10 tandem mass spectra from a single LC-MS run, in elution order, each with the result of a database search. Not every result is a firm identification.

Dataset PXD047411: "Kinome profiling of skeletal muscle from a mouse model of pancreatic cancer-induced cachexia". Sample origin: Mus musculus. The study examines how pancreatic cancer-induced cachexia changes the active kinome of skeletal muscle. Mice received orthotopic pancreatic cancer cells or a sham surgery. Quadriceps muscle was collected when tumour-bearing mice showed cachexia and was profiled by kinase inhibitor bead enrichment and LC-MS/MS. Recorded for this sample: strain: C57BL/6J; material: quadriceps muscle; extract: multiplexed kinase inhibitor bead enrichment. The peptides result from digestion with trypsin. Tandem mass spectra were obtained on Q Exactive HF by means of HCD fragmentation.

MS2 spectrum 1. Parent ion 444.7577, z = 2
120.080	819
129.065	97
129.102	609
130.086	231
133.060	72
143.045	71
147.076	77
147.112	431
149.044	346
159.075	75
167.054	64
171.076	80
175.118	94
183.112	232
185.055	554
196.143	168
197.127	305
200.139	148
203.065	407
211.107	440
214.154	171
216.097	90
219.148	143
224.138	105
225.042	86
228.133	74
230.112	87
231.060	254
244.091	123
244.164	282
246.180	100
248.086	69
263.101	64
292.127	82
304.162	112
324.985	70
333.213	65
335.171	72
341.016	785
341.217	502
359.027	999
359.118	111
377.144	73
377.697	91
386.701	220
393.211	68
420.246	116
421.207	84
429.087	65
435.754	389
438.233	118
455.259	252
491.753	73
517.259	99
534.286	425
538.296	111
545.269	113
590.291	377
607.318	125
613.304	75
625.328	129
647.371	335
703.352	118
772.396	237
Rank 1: QLINSSVK - almost certain
Fragment ions: 129.102 (y1-H2O), 130.086 (y1-NH3), 147.112 (y1), 214.154 (a2), 224.138 (b2-H2O), 246.180 (y2), 333.213 (y3), 341.217 (int(LIN)), 420.246 (y4), 435.754 (prec-H2O^2+), 517.259 (y5-NH3), 534.286 (y5), 538.296 (b5-H2O), 625.328 (b6-H2O), 647.371 (y6)

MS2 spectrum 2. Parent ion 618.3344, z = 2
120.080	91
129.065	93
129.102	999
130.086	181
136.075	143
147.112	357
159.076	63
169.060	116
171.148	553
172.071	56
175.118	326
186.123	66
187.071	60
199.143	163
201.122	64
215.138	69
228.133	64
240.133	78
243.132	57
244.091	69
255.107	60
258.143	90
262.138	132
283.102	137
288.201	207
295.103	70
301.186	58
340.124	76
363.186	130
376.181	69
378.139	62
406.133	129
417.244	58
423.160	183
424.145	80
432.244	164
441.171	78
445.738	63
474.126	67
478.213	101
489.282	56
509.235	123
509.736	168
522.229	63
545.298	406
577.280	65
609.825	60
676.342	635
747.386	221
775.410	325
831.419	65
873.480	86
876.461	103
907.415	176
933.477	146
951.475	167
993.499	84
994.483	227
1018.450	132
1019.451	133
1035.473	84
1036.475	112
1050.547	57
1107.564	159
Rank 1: KGVGFGLVDSEK - almost certain
Fragment ions: 120.080 (imm. F), 129.102 (y1-H2O), 130.086 (y1-NH3), 147.112 (y1), 186.123 (b2), 258.143 (y2-H2O), 363.186 (y3), 478.213 (y4), 489.282 (b5), 577.280 (y5), 609.825 (prec-NH3^2+), 747.386 (y7), 873.480 (b9), 951.475 (y9), 1050.547 (y10), 1107.564 (y11)

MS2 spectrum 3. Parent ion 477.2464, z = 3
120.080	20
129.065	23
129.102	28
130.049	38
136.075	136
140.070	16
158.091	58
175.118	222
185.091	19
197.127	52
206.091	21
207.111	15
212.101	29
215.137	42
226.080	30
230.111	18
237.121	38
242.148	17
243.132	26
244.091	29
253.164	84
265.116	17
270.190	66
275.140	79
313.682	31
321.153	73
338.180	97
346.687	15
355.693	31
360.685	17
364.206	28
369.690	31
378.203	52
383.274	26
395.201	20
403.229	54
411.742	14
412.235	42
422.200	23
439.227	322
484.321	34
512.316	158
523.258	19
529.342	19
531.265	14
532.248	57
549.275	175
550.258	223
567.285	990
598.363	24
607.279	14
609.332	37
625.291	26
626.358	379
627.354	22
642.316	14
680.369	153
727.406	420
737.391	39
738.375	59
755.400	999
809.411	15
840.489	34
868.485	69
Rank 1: no reliable match

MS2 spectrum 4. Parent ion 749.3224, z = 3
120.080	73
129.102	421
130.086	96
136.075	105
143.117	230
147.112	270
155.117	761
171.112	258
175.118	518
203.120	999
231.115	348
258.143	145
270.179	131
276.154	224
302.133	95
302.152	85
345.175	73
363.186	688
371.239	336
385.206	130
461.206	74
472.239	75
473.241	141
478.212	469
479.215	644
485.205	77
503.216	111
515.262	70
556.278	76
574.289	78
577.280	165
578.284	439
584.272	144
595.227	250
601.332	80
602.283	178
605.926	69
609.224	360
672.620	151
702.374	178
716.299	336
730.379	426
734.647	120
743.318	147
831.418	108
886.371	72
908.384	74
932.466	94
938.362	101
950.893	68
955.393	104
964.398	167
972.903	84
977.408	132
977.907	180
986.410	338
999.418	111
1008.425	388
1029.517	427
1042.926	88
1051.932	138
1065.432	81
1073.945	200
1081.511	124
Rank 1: VMAENEYGVGEPTETTEPVR + a calcium ion in place of two protons (+37.947 Da) (site open) - highly likely
Fragment ions: 136.075 (imm. Y), 175.118 (y1), 203.120 (a2), 231.115 (b2), 302.152 (b3), 371.239 (y3), 515.262 (y9^2+), 601.332 (y5), 672.620 (y18^3+), 702.374 (y6), 716.299 (y19^3+), 743.318 (prec-H2O^3+), 831.418 (y7), 908.384 (y16^2+), 932.466 (y8), 964.398 (y17-NH3^2+), 972.903 (y17^2+), 999.418 (y18-H2O^2+), 1008.425 (y18^2+), 1029.517 (y9), 1065.432 (y19-NH3^2+), 1073.945 (y19^2+)

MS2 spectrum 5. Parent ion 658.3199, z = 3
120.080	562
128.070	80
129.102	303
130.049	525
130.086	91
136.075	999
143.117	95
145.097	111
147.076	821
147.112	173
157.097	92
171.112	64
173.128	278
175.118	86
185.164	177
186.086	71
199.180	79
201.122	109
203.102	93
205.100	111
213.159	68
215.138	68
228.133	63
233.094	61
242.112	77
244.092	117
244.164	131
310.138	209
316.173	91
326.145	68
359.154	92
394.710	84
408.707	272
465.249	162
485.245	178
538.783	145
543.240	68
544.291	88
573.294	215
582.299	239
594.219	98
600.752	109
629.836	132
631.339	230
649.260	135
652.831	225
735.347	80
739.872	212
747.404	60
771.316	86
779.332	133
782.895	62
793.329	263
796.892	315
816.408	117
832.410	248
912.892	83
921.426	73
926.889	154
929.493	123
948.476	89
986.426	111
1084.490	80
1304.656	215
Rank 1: RQEAPPHIFSISDNAYQ - almost certain
Fragment ions: 120.080 (imm. F), 130.049 (y1-NH3), 136.075 (imm. Y), 147.076 (y1), 173.128 (int(SI-CO)), 186.086 (int(NA)), 201.122 (int(SI)), 310.138 (y2), 408.707 (b7^2+), 465.249 (b8^2+), 485.245 (b4), 538.783 (b9^2+), 573.294 (b10-H2O^2+), 582.299 (b5), 629.836 (b11-H2O^2+), 739.872 (b13^2+), 793.329 (y7-NH3), 796.892 (b14^2+), 816.408 (b7), 832.410 (b15^2+), 929.493 (b8)

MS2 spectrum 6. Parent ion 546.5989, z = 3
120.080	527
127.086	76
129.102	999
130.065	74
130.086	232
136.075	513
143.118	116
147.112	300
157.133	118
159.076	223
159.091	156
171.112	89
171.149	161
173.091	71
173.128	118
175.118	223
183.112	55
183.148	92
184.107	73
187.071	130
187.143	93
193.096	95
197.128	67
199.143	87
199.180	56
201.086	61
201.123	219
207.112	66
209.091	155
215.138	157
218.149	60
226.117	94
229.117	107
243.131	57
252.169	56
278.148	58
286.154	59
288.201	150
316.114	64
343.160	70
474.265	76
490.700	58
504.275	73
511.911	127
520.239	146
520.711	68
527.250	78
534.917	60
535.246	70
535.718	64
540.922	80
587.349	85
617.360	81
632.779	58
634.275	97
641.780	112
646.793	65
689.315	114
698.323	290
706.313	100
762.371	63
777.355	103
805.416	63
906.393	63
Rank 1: NKLNDLEDALQQAK and a potassium ion in place of a proton (+37.956 Da), position not fixed by the fragments - highly likely
Fragment ions: 129.102 (y1-H2O), 130.086 (y1-NH3), 147.112 (y1), 201.123 (y2-NH3), 218.149 (y2), 226.117 (b2-NH3), 316.114 (int(EDA)), 474.265 (y4), 490.700 (b8^2+), 540.922 (prec-NH3^3+), 587.349 (y5), 632.779 (y11-H2O^2+), 641.780 (y11^2+), 646.793 (b11^2+), 689.315 (y12-H2O^2+), 698.323 (y12^2+), 762.371 (y13^2+)

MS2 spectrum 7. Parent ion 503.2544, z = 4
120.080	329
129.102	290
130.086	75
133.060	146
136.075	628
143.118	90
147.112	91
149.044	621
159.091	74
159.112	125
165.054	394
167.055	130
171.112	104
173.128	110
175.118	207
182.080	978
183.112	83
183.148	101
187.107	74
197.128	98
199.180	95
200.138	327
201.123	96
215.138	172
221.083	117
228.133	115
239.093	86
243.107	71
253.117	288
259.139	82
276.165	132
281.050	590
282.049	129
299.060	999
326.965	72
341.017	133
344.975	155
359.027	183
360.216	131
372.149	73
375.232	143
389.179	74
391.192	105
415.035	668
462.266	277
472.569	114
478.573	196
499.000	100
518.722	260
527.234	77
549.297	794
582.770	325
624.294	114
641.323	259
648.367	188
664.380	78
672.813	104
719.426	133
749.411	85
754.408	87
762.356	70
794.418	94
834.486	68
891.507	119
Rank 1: NLFSVPGAPDKPTVSSVTR with a potassium ion in place of a proton (+37.956 Da); the site is not settled - highly likely
Fragment ions: 120.080 (imm. F), 175.118 (y1), 200.138 (a2), 228.133 (b2), 259.139 (y2-NH3), 276.165 (y2), 375.232 (y3), 462.266 (y4), 499.000 (prec-NH3^4+), 549.297 (y5), 582.770 (b11^2+), 641.323 (b6-NH3), 648.367 (y6), 672.813 (b13-H2O^2+), 749.411 (y7)

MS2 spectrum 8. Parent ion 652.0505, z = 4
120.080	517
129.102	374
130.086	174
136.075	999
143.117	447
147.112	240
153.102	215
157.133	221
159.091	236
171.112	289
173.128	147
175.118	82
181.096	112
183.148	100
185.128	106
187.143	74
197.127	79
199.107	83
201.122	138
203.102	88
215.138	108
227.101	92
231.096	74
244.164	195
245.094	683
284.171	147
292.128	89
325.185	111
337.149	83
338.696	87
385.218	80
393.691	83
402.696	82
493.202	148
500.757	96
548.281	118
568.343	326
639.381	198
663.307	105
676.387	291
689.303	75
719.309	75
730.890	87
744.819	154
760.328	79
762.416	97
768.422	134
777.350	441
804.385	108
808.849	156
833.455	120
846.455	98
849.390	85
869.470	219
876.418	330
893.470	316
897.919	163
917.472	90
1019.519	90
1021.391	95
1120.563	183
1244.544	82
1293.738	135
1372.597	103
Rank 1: PM[Oxidation]PETFWFHNGQQIVNDYTHK - about even; else P[Oxidation]MPETFWFHNGQQIVNDYTHK - about even
Fragment ions (top candidate): 120.080 (imm. F), 129.102 (y1-H2O), 130.086 (y1-NH3), 136.075 (imm. Y), 147.112 (y1), 159.091 (imm. W), 181.096 (b2-CH4SO), 245.094 (b2), 284.171 (y2), 385.218 (y3), 548.281 (y4), 663.307 (y5), 719.309 (b6), 744.819 (b12^2+), 760.328 (y6-NH3), 777.350 (y6), 808.849 (b13^2+), 876.418 (y7)

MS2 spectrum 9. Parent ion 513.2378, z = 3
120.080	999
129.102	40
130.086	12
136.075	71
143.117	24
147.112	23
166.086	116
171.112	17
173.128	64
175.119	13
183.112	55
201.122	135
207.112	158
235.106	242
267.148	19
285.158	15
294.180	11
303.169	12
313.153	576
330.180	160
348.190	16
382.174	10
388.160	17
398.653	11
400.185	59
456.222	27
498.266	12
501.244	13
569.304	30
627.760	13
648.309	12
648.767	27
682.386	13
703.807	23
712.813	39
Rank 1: LGLTEEDSVYVFK with a calcium ion in place of two protons (+37.947 Da) (unlocalised) - about even
Fragment ions: 120.080 (imm. F), 129.102 (y1-H2O), 130.086 (y1-NH3), 136.075 (imm. Y), 143.117 (a2), 147.112 (y1), 171.112 (b2), 294.180 (y2), 627.760 (y10^2+), 703.807 (y12-H2O^2+), 712.813 (y12^2+)

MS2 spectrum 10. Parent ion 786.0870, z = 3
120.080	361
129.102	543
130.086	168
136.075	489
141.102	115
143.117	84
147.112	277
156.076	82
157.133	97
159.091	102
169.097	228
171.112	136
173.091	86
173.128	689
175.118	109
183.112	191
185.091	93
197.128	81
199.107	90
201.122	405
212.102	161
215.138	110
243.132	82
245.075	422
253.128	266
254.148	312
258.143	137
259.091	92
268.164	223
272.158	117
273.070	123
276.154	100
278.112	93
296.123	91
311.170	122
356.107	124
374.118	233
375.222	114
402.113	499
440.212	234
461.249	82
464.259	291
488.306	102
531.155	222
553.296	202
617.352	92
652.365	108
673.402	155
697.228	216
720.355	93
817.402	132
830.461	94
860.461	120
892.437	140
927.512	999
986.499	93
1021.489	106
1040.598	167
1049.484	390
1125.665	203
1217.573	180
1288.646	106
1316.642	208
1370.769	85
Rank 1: ISAINDAGVGEPAVIPNVEIVEK, carrying a sodium ion in place of a proton (+21.982 Da) at an undetermined site - highly likely
Fragment ions: 129.102 (y1-H2O), 130.086 (y1-NH3), 141.102 (int(PA-CO)), 143.117 (int(AV-CO)), 147.112 (y1), 169.097 (int(PA)), 171.112 (int(AV)), 173.128 (a2), 183.112 (b2-H2O), 201.122 (b2), 212.102 (int(PN)), 215.138 (int(EI-CO)), 243.132 (int(EI)), 254.148 (b3-H2O), 258.143 (y2-H2O), 268.164 (int(PAV)), 272.158 (b3), 276.154 (y2), 311.170 (int(PNV)), 375.222 (y3), 440.212 (int(PNVE)), 464.259 (y8^2+), 488.306 (y4), 553.296 (int(PNVEI)), 617.352 (y5), 652.365 (int(PNVEIV)), 830.461 (y7), 927.512 (y8), 986.499 (y19^2+), 1021.489 (a11), 1040.598 (y9), 1049.484 (b11), 1217.573 (b13), 1288.646 (a14), 1316.642 (b14)